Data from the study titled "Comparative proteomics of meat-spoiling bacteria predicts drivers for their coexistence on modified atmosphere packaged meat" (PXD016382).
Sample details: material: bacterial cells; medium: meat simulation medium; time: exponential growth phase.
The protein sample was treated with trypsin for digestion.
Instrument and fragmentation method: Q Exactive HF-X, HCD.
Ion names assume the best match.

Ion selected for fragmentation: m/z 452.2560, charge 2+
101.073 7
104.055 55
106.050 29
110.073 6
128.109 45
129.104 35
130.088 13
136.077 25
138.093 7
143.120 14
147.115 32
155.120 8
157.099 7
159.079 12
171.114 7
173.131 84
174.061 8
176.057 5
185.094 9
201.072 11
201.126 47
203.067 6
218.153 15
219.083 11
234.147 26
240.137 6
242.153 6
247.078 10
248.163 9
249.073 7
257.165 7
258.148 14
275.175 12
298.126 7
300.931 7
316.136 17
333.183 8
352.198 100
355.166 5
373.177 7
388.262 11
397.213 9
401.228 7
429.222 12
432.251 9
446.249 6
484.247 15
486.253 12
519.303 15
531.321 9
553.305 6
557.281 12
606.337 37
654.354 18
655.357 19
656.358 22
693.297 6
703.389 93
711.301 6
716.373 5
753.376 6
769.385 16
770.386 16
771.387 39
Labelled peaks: y1 = 147.115, y2 = 275.175, y3 = 388.262, y4 = 519.303, y5 = 606.337, y6 = 703.389, y6^2 = 352.198, b2 = 201.126, y1-H2O = 129.104, y1-NH3 = 130.088, y2-H2O = 257.165, y2-NH3 = 258.148, a2 = 173.131, int PS-CO = 157.099, int PS = 185.094, int SM-H2O = 201.072, int SM = 219.083, int LQ = 242.153, int PSM-H2O = 298.126, int PSM = 316.136, int PSML = 429.222, int PSMLQ = 557.281, immonium Q = 101.073, immonium M = 104.055
Interpretation: VTPSMLQK
Match probability: 0.99
Modifications: none
Formula: C39H70N10O12S
Mass error: +8.7 ppm
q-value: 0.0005
Neutral mass: 902.497 Da
Order not fixed by the main ion series: V1-T2